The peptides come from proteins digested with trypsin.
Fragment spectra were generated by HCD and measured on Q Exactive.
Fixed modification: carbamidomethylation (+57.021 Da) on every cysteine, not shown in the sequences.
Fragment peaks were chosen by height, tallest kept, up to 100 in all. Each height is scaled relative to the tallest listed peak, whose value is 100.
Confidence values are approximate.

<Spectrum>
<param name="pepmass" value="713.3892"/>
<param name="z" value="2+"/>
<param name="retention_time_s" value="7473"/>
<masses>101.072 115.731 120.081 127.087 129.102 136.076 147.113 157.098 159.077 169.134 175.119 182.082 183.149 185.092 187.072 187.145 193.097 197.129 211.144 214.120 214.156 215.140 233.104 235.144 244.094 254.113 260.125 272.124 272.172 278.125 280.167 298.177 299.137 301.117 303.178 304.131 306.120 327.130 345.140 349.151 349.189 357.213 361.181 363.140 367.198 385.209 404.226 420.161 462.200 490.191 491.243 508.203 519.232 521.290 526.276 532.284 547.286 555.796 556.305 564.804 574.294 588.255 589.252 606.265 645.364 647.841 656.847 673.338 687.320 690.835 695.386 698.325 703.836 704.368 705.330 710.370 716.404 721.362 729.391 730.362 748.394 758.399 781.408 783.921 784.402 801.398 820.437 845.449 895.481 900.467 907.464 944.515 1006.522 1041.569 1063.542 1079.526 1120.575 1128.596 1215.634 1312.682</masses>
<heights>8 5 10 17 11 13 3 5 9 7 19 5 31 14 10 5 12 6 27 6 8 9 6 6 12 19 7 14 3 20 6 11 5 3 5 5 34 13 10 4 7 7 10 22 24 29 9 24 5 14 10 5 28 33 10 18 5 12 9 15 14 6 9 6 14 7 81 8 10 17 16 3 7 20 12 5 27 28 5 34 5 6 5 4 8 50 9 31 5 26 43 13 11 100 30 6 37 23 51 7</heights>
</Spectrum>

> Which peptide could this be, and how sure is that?
LPSSPVEAIQTQR
Posterior probability: 0.99

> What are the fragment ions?
101.072  imm. Q
175.119  y1
183.149  a2
211.144  b2
254.113  internal PSS-H2O
272.124  internal PSS
280.167  b3-H2O
298.177  b3
303.178  y2
357.213  a4
367.198  b4-H2O
385.209  b4
404.226  y3
521.290  y9(2+)
532.284  y4
555.796  y10-H2O(2+)
564.804  y10(2+)
645.364  y5
647.841  y12-H2O(2+)
656.847  y12(2+)
710.370  b7
716.404  y6
781.408  b8
845.449  y7
944.515  y8
1041.569  y9
1128.596  y10
1215.634  y11
1312.682  y12